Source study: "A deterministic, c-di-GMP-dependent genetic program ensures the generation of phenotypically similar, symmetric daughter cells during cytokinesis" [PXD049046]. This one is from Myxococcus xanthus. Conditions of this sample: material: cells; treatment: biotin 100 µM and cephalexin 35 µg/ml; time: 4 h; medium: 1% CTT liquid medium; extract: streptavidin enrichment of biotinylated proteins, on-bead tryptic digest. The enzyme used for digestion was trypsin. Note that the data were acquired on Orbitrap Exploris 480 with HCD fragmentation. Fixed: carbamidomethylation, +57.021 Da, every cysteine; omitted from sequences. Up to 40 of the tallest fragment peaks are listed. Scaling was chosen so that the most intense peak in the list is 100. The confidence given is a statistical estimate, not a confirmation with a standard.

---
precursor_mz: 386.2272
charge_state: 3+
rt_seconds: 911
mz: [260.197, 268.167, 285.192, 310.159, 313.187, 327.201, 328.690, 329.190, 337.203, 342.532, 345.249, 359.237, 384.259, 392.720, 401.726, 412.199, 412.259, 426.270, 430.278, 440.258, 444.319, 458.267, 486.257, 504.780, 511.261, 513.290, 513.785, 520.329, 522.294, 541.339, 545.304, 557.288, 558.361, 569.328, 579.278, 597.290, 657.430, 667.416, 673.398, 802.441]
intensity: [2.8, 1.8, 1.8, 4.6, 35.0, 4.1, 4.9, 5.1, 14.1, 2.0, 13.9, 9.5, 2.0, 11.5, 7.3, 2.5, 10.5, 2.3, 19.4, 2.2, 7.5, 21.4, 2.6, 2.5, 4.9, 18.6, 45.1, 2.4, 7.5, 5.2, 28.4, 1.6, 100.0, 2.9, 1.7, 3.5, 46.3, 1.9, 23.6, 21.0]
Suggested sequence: LQIEKDALAR (secure, 99%)
Modified residues: none
Monoisotopic mass: 1155.6612 Da
Precursor error: -1.2 ppm
Intensity explained: 46%
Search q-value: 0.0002
From protein: PspA/IM30 family protein (HNV28_16250, A0A7Y4HL97)
Species: Myxococcus xanthus
Precursor neutral mass: 1155.660 Da
Labelled peaks: y6-NH3++ 328.690; y6++ 337.203; y3 359.237; y7-H2O++ 392.720; y7++ 401.726; y4 430.278; y8++ 458.267; int. IEKD 486.257; y9-H2O++ 513.290; y9-NH3++ 513.785; y9++ 522.294; y5 545.304; y6 673.398; y7 802.441